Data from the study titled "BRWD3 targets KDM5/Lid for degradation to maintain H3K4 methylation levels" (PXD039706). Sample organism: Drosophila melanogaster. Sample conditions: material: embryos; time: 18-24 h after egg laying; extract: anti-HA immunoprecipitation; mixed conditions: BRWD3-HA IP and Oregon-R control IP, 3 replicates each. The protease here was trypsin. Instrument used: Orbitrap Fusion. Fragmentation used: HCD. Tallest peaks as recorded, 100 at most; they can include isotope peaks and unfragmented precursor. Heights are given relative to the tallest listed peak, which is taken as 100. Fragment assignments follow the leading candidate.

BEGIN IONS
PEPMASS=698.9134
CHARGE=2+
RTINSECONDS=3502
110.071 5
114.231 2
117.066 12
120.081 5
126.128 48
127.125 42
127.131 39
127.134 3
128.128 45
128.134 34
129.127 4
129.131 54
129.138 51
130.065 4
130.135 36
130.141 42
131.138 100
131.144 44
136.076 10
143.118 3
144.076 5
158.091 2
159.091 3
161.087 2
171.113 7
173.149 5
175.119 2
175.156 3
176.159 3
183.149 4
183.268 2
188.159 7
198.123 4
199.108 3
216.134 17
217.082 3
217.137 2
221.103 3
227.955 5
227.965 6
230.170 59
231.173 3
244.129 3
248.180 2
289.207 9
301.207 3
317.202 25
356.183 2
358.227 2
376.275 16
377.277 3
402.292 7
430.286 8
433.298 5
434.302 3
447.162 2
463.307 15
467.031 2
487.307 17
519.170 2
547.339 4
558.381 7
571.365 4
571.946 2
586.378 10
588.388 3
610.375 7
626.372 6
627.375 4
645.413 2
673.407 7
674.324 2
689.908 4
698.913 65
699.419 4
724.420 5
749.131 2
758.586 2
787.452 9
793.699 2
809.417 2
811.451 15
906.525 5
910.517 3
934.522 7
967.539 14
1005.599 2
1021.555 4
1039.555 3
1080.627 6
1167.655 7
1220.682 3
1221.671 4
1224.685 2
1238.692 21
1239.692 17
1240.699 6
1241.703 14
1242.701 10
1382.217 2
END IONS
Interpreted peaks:
m/z 376.275: y(1) +K[+229.1629]
m/z 463.307: y(2) +S
m/z 610.375: y(3) +F
m/z 724.420: y(4) +N
m/z 811.451: y(5) +S
m/z 910.517: y(6) +V
m/z 967.539: y(7) +G
m/z 1080.627: y(8) +I
m/z 317.202: b(1) +[+229.1629]-S
m/z 430.286: b(2) +I
m/z 487.307: b(3) +G
m/z 586.378: b(4) +V
m/z 673.407: b(5) +S
m/z 787.452: b(6) +N
m/z 934.522: b(7) +F
m/z 1021.555: b(8) +S
m/z 289.207: a(1)
m/z 402.292: a(2)
m/z 558.381: a(4)
m/z 645.413: a(5)
m/z 906.525: a(7)
m/z 689.908: parent-H2O 2+
m/z 698.913: parent 2+
m/z 244.129: GVS internal
m/z 120.081: imm F
m/z 230.170: intact tag
m/z 126.128: reporter
m/z 127.125: reporter
m/z 127.131: reporter
m/z 127.134: reporter
m/z 128.128: reporter
m/z 128.134: reporter
m/z 129.127: reporter
m/z 129.131: reporter
m/z 129.138: reporter
m/z 130.135: reporter
m/z 130.141: reporter
m/z 131.138: reporter
m/z 131.144: reporter
m/z 231.173: intact tag 13C
m/z 377.277: y(1) 13C
m/z 699.419: parent 2+ 13C
Leading candidate: [+229.1629]-SIGVSNFSK[+229.1629] 0.99
Intensity explained: 76% | Bond coverage: 8 of 8 | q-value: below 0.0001 | Precursor neutral mass: 1395.812 Da